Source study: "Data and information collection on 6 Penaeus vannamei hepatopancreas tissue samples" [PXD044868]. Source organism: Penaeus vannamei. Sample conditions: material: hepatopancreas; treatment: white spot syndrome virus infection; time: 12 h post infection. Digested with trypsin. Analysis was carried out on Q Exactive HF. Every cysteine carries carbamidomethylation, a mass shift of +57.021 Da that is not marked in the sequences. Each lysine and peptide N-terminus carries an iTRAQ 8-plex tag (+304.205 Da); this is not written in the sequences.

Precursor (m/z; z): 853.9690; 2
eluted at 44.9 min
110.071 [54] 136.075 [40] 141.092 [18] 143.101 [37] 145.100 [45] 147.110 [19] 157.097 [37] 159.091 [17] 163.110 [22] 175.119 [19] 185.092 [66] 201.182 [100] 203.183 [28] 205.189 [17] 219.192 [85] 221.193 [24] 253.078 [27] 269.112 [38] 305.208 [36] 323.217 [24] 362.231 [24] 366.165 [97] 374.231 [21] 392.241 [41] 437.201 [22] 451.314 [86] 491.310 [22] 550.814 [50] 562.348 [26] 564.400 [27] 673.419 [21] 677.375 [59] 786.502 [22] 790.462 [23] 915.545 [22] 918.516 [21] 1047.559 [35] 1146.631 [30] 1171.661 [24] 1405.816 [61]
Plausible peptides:
- GPLTIEQGAVAPSY (secure, 99%)
Formula: C70[13C]7H123N18[15N]O24; Error: +2.4 ppm; Source protein: carbonyl reductase (NADPH) (C7M84_021111, A0A423SAA1); Residues: 278-291; Taxon: Penaeus vannamei; Measured neutral mass: 1705.923 Da; Peptide ends: one end was not made by the enzyme; Order taken from the database: P2-T4, Q7-A9, S13-Y14
Peak assignments: y(2) +SY 269.112 | y(3) +P 366.165 | y(4) +A 437.201 | b(1) +G 362.231 | b(4) +PLT 673.419 | b(5) +I 786.502 | b(6) +E 915.545 | b(9) +QGA 1171.661 | Imm-Y 136.075